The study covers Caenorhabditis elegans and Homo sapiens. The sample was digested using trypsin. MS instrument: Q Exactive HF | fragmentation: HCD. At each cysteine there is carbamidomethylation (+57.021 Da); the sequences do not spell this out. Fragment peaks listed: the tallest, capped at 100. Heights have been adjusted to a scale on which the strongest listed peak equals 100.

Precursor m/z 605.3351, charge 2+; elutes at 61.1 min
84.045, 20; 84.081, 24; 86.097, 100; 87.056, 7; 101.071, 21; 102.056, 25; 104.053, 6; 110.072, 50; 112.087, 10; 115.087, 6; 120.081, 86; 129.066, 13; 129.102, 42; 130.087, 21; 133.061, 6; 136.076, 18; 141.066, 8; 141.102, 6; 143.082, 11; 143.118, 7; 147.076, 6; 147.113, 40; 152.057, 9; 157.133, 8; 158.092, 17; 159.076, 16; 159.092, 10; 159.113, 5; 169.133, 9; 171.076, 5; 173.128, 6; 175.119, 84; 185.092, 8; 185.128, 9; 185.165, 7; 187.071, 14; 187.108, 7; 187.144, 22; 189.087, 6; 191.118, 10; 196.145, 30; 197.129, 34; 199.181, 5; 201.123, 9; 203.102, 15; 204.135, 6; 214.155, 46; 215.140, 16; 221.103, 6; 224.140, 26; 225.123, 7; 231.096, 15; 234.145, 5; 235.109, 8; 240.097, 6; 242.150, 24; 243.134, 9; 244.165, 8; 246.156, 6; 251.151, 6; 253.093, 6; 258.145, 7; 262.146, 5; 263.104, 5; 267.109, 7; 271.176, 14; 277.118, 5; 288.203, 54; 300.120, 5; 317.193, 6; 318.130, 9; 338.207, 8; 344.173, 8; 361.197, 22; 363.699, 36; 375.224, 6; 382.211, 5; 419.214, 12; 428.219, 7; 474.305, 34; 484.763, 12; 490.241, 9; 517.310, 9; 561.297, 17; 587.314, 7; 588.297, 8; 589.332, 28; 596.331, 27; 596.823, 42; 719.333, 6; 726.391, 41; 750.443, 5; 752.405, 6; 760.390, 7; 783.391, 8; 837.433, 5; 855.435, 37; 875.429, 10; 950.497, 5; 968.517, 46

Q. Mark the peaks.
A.
y1+: 175.119
y2+: 288.203
y4+: 474.305
y5+: 589.332
y6+: 726.391
y6++: 363.699
y7+: 855.435
y7++: 428.219
y8+: 968.517
y8++: 484.763
b2+: 242.150
y1-NH3+: 158.092
y2-NH3+: 271.176
y7-H2O++: 419.214
b2-H2O+: 224.140
b2-NH3+: 225.123
b3-NH3+: 338.207
b6-NH3+: 719.333
a1+: 101.071
a2+: 214.155
parent-H2O++: 596.331
parent-NH3++: 596.823
internal-SV-CO: 159.113
internal-SV: 187.108
internal-LE-CO: 215.140
internal-LE: 243.134
internal-HD: 253.093
internal-EH: 267.109
imm. E-H2O: 84.045
imm. L/I: 86.097
imm. E: 102.056
imm. H: 110.072
imm. R-NH3: 112.087

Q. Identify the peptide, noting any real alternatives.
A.
#1 QLLEHDSVLR [confident]

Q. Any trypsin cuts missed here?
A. No site was missed.

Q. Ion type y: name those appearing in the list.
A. y1, y2, y4, y5, y6, y7 and y8.